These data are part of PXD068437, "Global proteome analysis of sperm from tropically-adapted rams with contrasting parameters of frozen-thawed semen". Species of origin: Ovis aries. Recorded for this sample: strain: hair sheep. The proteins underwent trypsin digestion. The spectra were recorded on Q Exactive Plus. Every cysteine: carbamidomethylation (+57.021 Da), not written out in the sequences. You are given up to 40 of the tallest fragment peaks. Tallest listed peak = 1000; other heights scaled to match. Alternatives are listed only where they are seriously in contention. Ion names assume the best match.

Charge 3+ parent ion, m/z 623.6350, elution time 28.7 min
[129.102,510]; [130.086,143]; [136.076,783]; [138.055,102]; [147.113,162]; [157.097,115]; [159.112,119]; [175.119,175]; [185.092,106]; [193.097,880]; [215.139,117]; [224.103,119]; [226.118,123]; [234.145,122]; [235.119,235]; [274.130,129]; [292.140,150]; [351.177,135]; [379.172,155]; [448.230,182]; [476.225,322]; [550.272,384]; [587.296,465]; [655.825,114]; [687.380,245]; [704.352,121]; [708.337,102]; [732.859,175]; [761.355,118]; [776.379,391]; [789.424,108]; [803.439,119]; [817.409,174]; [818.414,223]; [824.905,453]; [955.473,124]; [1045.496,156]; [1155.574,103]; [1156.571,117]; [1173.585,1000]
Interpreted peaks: y12+ (1173.585) | a2+ (193.097) | Imm-Y (136.076) | y1-H2O+ (129.102) | y12++ (587.296) | y17++ (824.905) | y16++ (776.379) | y17+++ (550.272) | int PSGPH (476.225) | int PH (235.119) | y15++ (732.859) | y1+ (147.113) | int SGPH (379.172) | int GPH (292.140) | y1-NH3+ (130.086) | y2+ (234.145) | y14++ (704.352) | y8+ (803.439) | y12-H2O+ M+1 (1156.571) | int PS-CO (157.097) | y13++ (655.825) | int PS (185.092) | y12-H2O+ (1155.574)
Match: GYPSGPHPSADRGPSATSK - 0.99
PTMs: none
Precursor mass error: +1.0 ppm
Explained intensity: 74%
Bonds covered: 9 of 18
Residues the ladder does not order: G1-Y2, P8-D11, R12-T17